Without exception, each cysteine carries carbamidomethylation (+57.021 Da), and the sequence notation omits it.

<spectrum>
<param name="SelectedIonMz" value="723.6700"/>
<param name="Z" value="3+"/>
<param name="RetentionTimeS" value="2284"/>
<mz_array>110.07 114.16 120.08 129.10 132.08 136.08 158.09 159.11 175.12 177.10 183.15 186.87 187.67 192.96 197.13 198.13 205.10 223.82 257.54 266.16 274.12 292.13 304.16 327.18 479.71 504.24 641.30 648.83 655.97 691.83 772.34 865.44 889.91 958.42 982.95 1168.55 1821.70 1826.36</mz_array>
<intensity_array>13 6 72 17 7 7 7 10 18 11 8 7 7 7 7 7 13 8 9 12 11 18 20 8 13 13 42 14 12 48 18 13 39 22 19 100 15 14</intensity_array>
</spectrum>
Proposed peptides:
1. FGSVDDDHKPIWMHAEER, probability 90%
Modified residues: none | Elemental formula: C95H137N27O30S | Theoretical neutral mass: 2167.9745 Da | Explained intensity: 69% | Source protein: Kinesin light chain 4 (KLC4, Q9NSK0) | Organism: Homo sapiens | Observed mass: 2167.988 Da | Order taken from the database: F1-G2, D5-H8, P10-I11, A15-E16
Peak assignments:
  110.07 immonium H
  120.08 immonium F
  158.09 y1-NH3
  175.12 y1
  177.10 a2
  205.10 b2
  266.16 int. HK
  274.12 b3-H2O
  292.13 b3
  304.16 y2
  479.71 y7++
  504.24 y4
  641.30 y5
  648.83 y10++
  772.34 y6
  889.91 y14++
  958.42 y7
  982.95 y16++
  1168.55 y9

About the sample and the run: The material is from Homo sapiens. Fragmented by HCD.